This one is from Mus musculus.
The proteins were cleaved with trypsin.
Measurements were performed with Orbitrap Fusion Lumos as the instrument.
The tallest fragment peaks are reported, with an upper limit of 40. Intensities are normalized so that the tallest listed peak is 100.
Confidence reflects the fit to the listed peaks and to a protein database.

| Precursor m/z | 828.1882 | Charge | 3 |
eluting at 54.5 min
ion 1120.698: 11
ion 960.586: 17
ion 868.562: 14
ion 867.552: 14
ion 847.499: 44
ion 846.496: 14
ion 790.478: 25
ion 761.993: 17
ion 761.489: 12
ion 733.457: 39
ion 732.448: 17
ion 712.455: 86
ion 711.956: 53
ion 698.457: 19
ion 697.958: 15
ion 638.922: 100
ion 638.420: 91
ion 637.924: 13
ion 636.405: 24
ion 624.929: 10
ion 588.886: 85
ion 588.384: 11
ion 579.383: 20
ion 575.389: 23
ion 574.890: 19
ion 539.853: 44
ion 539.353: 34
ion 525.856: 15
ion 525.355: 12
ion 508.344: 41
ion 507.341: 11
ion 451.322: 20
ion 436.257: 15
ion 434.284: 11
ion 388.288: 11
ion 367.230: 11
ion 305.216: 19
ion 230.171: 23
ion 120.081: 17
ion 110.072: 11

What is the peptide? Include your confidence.
(+304.21)-MK(+304.21)PLVVFVLGGPGAGK(+304.21)
Confidence in the match: 0.99

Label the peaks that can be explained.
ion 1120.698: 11 ?
ion 960.586: 17 y(8)
ion 868.562: 14 b(2)
ion 867.552: 14 ?
ion 847.499: 44 y(7)
ion 846.496: 14 ?
ion 790.478: 25 y(6)
ion 761.993: 17 b(8)++
ion 761.489: 12 ?
ion 733.457: 39 y(5)
ion 732.448: 17 ?
ion 712.455: 86 b(7)++
ion 711.956: 53 ?
ion 698.457: 19 ?
ion 697.958: 15 ?
ion 638.922: 100 b(6)++
ion 638.420: 91 ?
ion 637.924: 13 ?
ion 636.405: 24 y(4)
ion 624.929: 10 ?
ion 588.886: 85 ?
ion 588.384: 11 ?
ion 579.383: 20 y(3)
ion 575.389: 23 ?
ion 574.890: 19 ?
ion 539.853: 44 b(4)++
ion 539.353: 34 ?
ion 525.856: 15 ?
ion 525.355: 12 ?
ion 508.344: 41 y(2)
ion 507.341: 11 ?
ion 451.322: 20 y(1)
ion 436.257: 15 b(1)
ion 434.284: 11 ?
ion 388.288: 11 ?
ion 367.230: 11 y(5)++
ion 305.216: 19 whole tag
ion 230.171: 23 ?
ion 120.081: 17 F immonium
ion 110.072: 11 ?

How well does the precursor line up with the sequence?
By calculation the m/z is 828.1848, which means an error of +4.1 ppm.